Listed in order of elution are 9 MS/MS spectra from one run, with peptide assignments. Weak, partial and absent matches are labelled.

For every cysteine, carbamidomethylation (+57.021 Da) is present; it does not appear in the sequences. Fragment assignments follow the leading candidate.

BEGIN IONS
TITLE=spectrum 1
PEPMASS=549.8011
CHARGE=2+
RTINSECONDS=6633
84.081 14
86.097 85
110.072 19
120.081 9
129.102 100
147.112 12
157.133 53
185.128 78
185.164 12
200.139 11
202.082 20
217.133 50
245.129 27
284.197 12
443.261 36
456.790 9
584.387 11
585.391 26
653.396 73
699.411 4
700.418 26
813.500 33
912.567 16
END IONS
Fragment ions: 84.081 is immonium K-NH3, 86.097 is immonium L/I, 120.081 is immonium F, 129.102 is y1-H2O, 147.112 is y1, 202.082 is b2, 443.261 is y4, 653.396 is y6
Potential peptides:
#1 SNPFPLPAQK (85%)

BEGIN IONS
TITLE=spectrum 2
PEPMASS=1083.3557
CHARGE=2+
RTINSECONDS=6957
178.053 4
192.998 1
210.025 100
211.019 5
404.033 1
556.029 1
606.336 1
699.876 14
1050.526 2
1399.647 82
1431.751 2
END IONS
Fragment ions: -
Potential peptides: none found

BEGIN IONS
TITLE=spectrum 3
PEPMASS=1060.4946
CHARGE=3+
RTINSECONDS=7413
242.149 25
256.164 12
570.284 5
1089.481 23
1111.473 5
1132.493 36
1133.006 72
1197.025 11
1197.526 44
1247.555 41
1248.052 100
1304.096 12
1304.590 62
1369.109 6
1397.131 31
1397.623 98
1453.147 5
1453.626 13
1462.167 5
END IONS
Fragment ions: -
Potential peptides: not identified

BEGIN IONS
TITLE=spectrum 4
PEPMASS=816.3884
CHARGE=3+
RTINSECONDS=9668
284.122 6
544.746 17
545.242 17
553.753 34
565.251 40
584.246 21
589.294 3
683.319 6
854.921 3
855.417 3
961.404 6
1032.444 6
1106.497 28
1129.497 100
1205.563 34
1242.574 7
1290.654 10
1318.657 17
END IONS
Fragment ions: -
Potential peptides: unassigned

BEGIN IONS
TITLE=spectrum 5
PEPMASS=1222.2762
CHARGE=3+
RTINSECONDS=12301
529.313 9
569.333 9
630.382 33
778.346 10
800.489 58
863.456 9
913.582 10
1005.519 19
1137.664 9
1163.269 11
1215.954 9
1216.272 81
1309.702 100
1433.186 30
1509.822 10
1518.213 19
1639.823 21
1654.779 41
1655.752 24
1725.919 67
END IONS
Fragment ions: -
Potential peptides: none found

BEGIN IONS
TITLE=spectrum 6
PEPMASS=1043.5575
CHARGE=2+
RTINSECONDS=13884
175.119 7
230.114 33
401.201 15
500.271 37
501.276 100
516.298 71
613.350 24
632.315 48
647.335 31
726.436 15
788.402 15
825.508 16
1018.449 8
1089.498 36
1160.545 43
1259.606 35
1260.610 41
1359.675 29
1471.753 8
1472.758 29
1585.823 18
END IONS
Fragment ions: 175.119 is y1, 230.114 is internal-ASA, 501.276 is y5, 1359.675 is b13, 1472.758 is b14, 1585.823 is b15
Potential peptides:
#1 HGKTGFVTSAFPELLPASAR (60%)

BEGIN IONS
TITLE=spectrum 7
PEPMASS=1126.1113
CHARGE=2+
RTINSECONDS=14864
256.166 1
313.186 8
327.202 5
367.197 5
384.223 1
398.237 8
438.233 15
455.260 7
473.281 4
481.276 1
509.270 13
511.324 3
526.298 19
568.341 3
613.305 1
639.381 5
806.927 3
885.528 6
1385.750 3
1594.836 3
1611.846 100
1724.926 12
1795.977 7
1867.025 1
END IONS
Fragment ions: 256.166 is internal-ALA, 313.186 is b3, 327.202 is internal-ALAA, 367.197 is b4-NH3, 384.223 is b4, 438.233 is b5-NH3, 455.260 is b5, 473.281 is y4, 509.270 is b6-NH3, 526.298 is b6, 639.381 is b7, 885.528 is y7, 1385.750 is y12, 1611.846 is y14, 1724.926 is y15, 1795.977 is y16
Potential peptides:
#1 QALAAALPEGTLNDWLLGQIR as its M+1 isotope (90%)

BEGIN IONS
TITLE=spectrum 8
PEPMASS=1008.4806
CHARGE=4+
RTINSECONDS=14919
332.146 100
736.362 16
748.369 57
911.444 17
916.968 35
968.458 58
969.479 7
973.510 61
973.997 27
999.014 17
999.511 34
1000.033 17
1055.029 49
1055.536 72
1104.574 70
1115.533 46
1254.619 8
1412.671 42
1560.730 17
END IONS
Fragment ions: -
Potential peptides: no reliable match

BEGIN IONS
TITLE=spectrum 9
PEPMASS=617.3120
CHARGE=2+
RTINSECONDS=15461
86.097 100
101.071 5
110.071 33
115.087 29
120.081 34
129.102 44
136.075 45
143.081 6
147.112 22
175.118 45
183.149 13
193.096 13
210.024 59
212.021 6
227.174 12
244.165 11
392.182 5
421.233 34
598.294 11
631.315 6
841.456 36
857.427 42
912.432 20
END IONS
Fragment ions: -
Potential peptides: not identified

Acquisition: The sample originates from Pseudomonas putida KT2440. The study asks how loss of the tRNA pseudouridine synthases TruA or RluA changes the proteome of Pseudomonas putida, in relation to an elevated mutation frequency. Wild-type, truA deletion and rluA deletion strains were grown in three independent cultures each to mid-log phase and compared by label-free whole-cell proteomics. Recorded for this sample: strain: PaW85 (KT2440 isogenic); material: whole cells; genotype: truA deletion; medium: M9 glucose + casamino acids; time: mid-log phase. The peptides come from proteins digested with trypsin. MS instrument: LTQ Orbitrap XL.